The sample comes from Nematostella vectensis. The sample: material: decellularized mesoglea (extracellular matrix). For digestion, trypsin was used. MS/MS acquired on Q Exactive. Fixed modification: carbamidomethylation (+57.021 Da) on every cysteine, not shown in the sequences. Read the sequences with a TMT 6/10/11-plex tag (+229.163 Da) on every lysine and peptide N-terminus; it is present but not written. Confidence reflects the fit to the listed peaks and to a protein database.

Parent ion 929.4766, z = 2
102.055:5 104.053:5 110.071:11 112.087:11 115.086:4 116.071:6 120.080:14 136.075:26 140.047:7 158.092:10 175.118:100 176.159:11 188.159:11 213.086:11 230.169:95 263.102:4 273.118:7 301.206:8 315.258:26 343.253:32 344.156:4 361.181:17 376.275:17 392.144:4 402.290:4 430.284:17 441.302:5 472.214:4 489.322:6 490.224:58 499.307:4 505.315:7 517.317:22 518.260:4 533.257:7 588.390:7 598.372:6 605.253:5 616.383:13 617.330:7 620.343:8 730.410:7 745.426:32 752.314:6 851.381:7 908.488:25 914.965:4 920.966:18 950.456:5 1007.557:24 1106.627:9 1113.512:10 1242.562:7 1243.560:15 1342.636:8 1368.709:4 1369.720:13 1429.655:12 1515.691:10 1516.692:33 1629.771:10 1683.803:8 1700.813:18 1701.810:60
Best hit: LSSVEYVVFDEADR [0.99]
Modified residues: only the fixed ones; Theoretical neutral mass: 1856.9359 Da; Precursor error: +1.5 ppm; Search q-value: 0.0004; Source protein: RNA helicase (NEMVEDRAFT_v1g92056, A7RST4); Protein positions: 161-174; Organism: Nematostella vectensis; Neutral mass: 1856.939 Da; Residues the ladder does not order: A12-D13
Assignments:
102.055 5 immonium E
104.053 5 ?
110.071 11 ?
112.087 11 immonium R-NH3
115.086 4 ?
116.071 6 ?
120.080 14 immonium F
136.075 26 immonium Y
140.047 7 ?
158.092 10 y1-NH3
175.118 100 y1
176.159 11 ?
188.159 11 ?
213.086 11 ?
230.169 95 tag ion
263.102 4 internal FD
273.118 7 y2-NH3
301.206 8 ?
315.258 26 a1
343.253 32 b1
344.156 4 y3-NH3
361.181 17 y3
376.275 17 ?
392.144 4 internal FDE
402.290 4 a2
430.284 17 b2
441.302 5 ?
472.214 4 y4-H2O
489.322 6 a3
490.224 58 y4
499.307 4 b3-H2O
505.315 7 ?
517.317 22 b3
518.260 4 ?
533.257 7 ?
588.390 7 a4
598.372 6 b4-H2O
605.253 5 y5
616.383 13 b4
617.330 7 ?
620.343 8 ?
730.410 7 ?
745.426 32 b5
752.314 6 y6
851.381 7 y7
908.488 25 b6
914.965 4 ?
920.966 18 precursor-NH3++
950.456 5 y8
1007.557 24 b7
1106.627 9 b8
1113.512 10 y9
1242.562 7 y10
1243.560 15 ?
1342.636 8 ?
1368.709 4 b10
1369.720 13 ?
1429.655 12 ?
1515.691 10 y13
1516.692 33 ?
1629.771 10 ?
1683.803 8 ?
1700.813 18 ?
1701.810 60 ?